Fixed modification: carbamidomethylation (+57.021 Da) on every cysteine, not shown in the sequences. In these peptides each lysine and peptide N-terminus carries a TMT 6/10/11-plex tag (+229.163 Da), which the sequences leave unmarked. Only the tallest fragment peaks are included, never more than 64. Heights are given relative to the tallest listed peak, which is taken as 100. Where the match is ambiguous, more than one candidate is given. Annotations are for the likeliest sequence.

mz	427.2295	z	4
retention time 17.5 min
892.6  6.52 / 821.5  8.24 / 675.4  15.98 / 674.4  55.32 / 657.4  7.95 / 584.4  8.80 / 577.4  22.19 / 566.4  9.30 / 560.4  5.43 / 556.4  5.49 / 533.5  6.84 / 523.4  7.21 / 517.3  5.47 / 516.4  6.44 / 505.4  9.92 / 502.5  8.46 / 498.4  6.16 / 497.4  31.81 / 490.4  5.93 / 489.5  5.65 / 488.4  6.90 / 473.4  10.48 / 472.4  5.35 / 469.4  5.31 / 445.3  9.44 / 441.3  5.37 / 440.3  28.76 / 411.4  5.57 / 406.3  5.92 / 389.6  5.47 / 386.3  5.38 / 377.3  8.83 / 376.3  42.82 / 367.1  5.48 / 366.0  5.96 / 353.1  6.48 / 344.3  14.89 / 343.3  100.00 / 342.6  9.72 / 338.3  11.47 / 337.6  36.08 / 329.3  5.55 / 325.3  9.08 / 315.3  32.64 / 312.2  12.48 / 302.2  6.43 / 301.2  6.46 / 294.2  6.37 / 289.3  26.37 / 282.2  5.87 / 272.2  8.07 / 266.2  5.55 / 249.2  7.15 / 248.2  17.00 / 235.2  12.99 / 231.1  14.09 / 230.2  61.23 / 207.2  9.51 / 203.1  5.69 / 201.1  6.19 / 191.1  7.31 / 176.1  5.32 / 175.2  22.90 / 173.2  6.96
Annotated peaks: y1 +R 175.2 | y2 +H 312.2 | y3 +Q 440.3 | y4 +H 577.4 | y4 2+ 289.3 | y5 +P 674.4 | y5 2+ 337.6 | y6 +F 821.5 | y6 2+ 411.4 | y7 +A 892.6 | b1 +I 343.3 | b3 +PG 497.4 | b4 +S 584.4 | y2-H2O 294.2 | y8-H2O 2+ 502.5 | b4-H2O 566.4 | a1 315.3 | a3 469.4 | y3 iso1 441.3 | b3 iso1 498.4 | y5 iso1 675.4
Top hit: IPGSTEAFPHQHR (99%)
Calculated monoisotopic mass: 1704.8899 Da
Cleavages seen: 10 of 12
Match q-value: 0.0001
From protein: Paired amphipathic helix protein Sin3a (SIN3A, Q96ST3)
Protein's organism: Homo sapiens
Measured neutral mass: 1704.889 Da
Order not shown by the fragments: P2-G3, T5-E6

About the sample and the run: The sample was taken from Homo sapiens. The enzyme used for digestion was trypsin. Spectra were acquired by HCD fragmentation; the instrument was Orbitrap Fusion. MS2 resolution: low (0.5 m/z tolerance).